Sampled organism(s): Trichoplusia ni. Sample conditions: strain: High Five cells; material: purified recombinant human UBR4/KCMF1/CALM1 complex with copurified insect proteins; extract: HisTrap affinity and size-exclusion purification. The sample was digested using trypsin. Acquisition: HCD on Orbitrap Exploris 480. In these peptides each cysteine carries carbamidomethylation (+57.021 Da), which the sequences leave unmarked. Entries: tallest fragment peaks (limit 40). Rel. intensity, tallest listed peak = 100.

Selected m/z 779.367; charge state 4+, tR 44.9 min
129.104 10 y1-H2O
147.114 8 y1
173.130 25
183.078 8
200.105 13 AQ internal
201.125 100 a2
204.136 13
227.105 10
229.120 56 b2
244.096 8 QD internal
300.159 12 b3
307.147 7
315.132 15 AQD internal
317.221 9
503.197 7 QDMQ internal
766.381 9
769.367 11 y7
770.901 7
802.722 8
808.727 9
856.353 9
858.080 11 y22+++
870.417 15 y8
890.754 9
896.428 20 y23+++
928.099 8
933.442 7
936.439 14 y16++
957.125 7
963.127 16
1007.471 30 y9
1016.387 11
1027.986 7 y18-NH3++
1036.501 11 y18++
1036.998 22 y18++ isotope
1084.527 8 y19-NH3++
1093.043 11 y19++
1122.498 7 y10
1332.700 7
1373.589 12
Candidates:
1. DLAQDMQQISLHDRPLMN[+0.9840]HTGGEQNHK (fairly confident)
Matched intensity: 68%
Bonds covered: 12 of 26
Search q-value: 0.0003
Source protein: Bifunctional UDP-N-acetylglucosamine transferase and deubiquitinase ALG13 (LOC113500182, A0A7E5W7U2)
Residues: 657-683